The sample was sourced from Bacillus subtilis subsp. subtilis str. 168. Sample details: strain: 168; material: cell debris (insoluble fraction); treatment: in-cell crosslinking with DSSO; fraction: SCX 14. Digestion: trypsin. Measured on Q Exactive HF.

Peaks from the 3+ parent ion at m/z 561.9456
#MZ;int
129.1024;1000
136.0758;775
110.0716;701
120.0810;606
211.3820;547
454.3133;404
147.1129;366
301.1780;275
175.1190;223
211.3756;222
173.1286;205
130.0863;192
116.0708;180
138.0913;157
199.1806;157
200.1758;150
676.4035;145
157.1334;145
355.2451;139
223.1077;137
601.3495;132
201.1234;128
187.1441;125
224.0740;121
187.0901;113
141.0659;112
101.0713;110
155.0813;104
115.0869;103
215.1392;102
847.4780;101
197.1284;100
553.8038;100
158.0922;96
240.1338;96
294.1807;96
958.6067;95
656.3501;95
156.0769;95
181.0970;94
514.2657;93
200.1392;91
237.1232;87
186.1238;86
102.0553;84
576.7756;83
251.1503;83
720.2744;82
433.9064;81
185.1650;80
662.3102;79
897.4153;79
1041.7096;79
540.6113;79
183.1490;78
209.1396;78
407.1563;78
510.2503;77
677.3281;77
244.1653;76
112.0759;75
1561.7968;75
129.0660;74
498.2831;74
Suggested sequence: RVVVM(+15.99)ADGYYGYFK
Reliability: high
PTMs: oxidation on M5 | Formula: C79H114N18O21S | Theoretical neutral mass: 1682.8127 Da | Mass error: +1.4 ppm | Bond coverage: 8 of 13 | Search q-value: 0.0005 | Order not fixed by the main ion series: R1-V3, A6-D7, G8-Y9, G11-Y12
Identified fragments:
147.1129  y1
294.1807  y2
514.2657  y4
677.3281  y5
897.4153  y7
355.2451  b3
454.3133  b4
601.3495  b5
301.1780  b5 2+
129.1024  y1-H2O
130.0863  y1-NH3
120.0810  b2-NH3 2+
576.7756  b10-H2O 2+
540.6113  precursor-CH4SO 3+
407.1563  internal ADGY
136.0758  imm(Y)